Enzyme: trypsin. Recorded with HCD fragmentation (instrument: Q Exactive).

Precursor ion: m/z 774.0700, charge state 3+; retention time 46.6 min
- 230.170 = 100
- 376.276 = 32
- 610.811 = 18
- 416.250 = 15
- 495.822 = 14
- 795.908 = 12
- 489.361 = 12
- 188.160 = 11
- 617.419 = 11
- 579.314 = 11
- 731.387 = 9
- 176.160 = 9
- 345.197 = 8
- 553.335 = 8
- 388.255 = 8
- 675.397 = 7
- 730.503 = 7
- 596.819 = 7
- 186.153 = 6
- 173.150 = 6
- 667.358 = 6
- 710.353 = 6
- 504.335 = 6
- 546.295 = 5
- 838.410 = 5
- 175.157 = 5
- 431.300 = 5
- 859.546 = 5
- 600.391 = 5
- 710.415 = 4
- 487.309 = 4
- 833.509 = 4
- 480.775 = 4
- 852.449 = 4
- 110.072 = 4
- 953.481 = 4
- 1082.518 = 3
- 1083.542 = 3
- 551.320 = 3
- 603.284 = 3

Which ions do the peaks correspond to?
230.170 -> whole tag; 376.276 -> y1; 416.250 -> b1; 495.822 -> y4++; 579.314 -> b2; 553.335 -> y5++; 388.255 -> a1; 710.353 -> b3; 504.335 -> y2; 838.410 -> b4; 431.300 -> y3++; 487.309 -> y2-NH3; 551.320 -> a2

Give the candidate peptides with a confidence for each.
1) (+229.16)-WYMQFDDDEK(+229.16)QK(+229.16) (0.99)

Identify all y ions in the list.
y1, y2, y3, y4 and y5.

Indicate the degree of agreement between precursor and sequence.
The calculated value is m/z 774.0677, and the resulting error is +2.9 ppm.

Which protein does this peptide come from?
AP-2 complex subunit sigma (Ap2s1, P62743), residues 19 to 30.

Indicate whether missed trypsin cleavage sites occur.
Missed after K10; count 1.